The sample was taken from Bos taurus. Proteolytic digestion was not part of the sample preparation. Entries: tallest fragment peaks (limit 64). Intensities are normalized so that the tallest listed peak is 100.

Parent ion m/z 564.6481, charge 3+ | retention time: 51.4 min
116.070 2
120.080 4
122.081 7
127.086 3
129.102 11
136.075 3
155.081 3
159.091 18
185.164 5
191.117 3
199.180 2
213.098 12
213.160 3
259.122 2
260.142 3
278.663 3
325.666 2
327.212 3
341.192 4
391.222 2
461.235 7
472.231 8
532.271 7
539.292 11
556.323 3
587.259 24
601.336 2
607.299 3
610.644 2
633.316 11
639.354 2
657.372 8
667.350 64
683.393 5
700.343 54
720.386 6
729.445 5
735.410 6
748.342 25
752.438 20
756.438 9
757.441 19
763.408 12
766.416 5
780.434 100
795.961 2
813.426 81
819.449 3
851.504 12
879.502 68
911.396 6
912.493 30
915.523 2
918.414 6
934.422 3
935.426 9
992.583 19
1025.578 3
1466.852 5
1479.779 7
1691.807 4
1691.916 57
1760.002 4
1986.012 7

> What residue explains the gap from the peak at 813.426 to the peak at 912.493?
It works out to 99.067, which fits valine (V) (residue mass 99.068).

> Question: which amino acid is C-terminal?
Glycine [G].

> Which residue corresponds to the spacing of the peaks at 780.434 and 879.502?
Observed difference: 99.068. Matching residue: valine (V). Residue mass: 99.068.

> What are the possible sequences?
GRIPDQLVILDMKHG
Confidence: 0.99

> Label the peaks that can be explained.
{"185.164": "internal LV-28", "213.098": "y2", "213.160": "internal LV", "260.142": "internal MK", "325.666": "b6-17^2", "327.212": "b3", "341.192": "y3", "472.231": "y4", "539.292": "b5", "587.259": "y5", "639.354": "a6", "667.350": "b6", "700.343": "y6", "752.438": "a7", "763.408": "b7-17", "780.434": "b7", "813.426": "y7", "851.504": "a8", "879.502": "b8", "912.493": "y8", "992.583": "b9", "1025.578": "y9", "1691.916": "p"}
Apparently also in the isolation window: GPIKFNVWDTAGQEK (3+, m/z 563.96): b2 155.081, y4 461.235, y5 532.271, y6 633.316, b6 657.372, y7 748.342, b7 756.438, y8 934.422